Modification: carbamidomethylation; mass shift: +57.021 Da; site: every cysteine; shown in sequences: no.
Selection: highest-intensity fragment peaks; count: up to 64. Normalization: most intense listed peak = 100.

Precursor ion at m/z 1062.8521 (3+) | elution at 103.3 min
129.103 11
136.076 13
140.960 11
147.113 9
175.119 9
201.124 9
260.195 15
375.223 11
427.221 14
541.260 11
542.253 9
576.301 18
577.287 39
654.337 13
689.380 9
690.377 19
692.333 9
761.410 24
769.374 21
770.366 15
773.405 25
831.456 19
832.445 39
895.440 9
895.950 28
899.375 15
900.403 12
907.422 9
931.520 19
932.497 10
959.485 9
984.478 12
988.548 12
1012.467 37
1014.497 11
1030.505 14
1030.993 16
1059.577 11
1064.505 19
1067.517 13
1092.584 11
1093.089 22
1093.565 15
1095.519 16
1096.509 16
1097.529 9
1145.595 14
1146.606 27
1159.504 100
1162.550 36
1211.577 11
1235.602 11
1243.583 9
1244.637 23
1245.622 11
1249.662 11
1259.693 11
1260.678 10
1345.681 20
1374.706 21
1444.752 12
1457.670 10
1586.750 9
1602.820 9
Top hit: RSYSSSSGSLM[Oxidation]PSLENLDLSQVAAISN[Deamidated]DLK, 0.95
Theoretical neutral mass: 3185.5398 Da; Precursor error: -1.7 ppm; Matched intensity: 45%; Bond coverage: 15 of 29; Neutral mass: 3185.534 Da; Order taken from the database: R1-S9, P12-L17, S26-N27
Explained peaks:
y1-H2O: 129.103
Imm-Y: 136.076
y1: 147.113
y2: 260.195
y3: 375.223
PSLE internal: 427.221
y5: 577.287
y6: 690.377
y7: 761.410
y8: 832.445
b9: 899.375
y9: 931.520
a10: 984.478
b10: 1012.467
y10: 1059.577
b20++: 1064.505
b11-CH4SO: 1095.519
y11: 1146.606
b11: 1159.504
y12: 1259.693
y13: 1374.706

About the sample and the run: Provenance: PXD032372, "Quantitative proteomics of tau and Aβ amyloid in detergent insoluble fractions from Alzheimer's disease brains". Species: Homo sapiens. Proteins were subjected to digestion with trypsin. Instrument = Orbitrap Eclipse; fragmentation = HCD.